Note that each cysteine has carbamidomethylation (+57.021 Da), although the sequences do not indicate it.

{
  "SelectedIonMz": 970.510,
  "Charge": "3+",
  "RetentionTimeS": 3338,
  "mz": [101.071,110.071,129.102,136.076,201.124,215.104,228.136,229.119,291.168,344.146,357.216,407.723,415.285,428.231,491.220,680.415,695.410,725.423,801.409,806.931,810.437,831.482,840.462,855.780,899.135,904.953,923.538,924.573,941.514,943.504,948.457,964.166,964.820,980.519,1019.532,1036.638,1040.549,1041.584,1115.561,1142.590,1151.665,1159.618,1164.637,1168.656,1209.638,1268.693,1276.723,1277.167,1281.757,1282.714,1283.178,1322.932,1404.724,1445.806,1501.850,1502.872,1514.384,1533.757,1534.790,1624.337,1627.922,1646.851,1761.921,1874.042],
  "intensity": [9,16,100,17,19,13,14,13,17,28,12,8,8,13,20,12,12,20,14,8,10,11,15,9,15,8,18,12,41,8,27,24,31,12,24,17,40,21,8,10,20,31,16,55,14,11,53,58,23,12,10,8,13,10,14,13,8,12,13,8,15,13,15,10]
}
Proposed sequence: DLKPENLLIDQ[Deamidated]QGYIQVTDFGFAKR (50%)
Fragment annotation: 1277.167 is y22++, 1040.549 is y9, 964.820 is parent-NH3+++, 725.423 is y6, 201.124 is a2, 923.538 is b8, 136.076 is Imm-Y, 229.119 is b2, 357.216 is b3, 810.437 is b7, 101.071 is Imm-Q

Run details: Species of origin: Homo sapiens. Enzymatic digestion was performed using trypsin. Tandem mass spectra were obtained by HCD.